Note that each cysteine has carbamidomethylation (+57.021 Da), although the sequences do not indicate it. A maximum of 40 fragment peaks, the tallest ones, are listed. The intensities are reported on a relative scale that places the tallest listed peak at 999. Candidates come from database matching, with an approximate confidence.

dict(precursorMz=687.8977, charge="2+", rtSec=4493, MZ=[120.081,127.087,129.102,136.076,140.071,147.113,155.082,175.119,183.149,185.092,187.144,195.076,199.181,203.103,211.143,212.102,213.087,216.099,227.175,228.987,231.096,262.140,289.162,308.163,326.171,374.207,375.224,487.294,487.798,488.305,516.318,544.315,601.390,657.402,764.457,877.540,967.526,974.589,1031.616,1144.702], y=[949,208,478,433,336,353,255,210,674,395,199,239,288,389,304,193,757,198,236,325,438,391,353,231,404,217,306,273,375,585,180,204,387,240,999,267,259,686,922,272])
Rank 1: ETLGPIYLLLDK
ID confidence: firm, 99%
Modifications: none
Error: +0.2 ppm
Precursor neutral mass: 1373.781 Da
Order not fixed by the main ion series: E1-T2
Matched peaks: 127.087 [internal GP-28], 129.102 [y(1)-18], 136.076 [immonium Y], 147.113 [y(1)], 155.082 [internal GP], 183.149 [internal PI-28], 199.181 [internal LL-28], 203.103 [a(2)], 211.143 [internal PI], 213.087 [b(2)-18], 227.175 [internal LL], 231.096 [b(2)], 262.140 [y(2)], 326.171 [b(3)-18], 374.207 [internal PIY], 375.224 [y(3)], 487.294 [internal PIYL], 487.798 [y(8)^2], 488.305 [y(4)], 516.318 [y(9)^2], 601.390 [y(5)], 764.457 [y(6)], 877.540 [y(7)], 974.589 [y(8)], 1031.616 [y(9)], 1144.702 [y(10)]

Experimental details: Recorded for this sample: organism: Metallosphaera javensis and Candidatus Micrarchaeota ARM-1; material: whole cells; treatment: co-culture with symbiont ARM-1. Protease for the digest: trypsin. Mass spectrometer Orbitrap Exploris 480, fragmentation HCD.